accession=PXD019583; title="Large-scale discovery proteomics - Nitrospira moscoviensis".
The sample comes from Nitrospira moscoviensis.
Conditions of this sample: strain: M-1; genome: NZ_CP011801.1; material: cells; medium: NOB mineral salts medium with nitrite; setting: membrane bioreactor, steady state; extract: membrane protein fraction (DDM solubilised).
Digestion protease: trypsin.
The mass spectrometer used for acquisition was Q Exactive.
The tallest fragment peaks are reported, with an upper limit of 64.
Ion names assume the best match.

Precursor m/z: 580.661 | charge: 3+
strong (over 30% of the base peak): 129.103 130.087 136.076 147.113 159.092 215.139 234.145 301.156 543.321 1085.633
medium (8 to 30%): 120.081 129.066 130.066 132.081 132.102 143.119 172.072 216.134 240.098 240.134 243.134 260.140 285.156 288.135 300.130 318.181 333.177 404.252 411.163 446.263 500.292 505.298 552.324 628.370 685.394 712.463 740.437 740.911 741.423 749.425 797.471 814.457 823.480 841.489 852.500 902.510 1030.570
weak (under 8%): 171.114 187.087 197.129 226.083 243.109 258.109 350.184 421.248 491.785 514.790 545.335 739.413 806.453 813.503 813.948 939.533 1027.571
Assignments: 147.113 y1; 234.145 y2; 404.252 y4; 505.298 y5; 1085.633 y10; 543.321 y10(2+); 628.370 y12(2+); 685.394 y13(2+); 749.425 y14(2+); 813.948 y15(2+); 243.134 b2; 129.103 y1-H2O; 130.087 y1-NH3; 216.134 y2-H2O; 740.911 y14-NH3(2+); 215.139 a2; 285.156 internal NGL; 300.130 internal QNG; 814.457 y15(2+) iso1
Candidates, best first:
* IEQNGLPDRLVTGLSK | 99%
PTMs: none
Chemical formula: C75H130N22O25
Calculated mass: 1738.9577 Da
Intensity explained: 46%
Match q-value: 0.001
Measured neutral mass: 1738.961 Da
Residues whose order the peaks leave open: G5-L6, P7-V11, G13-L14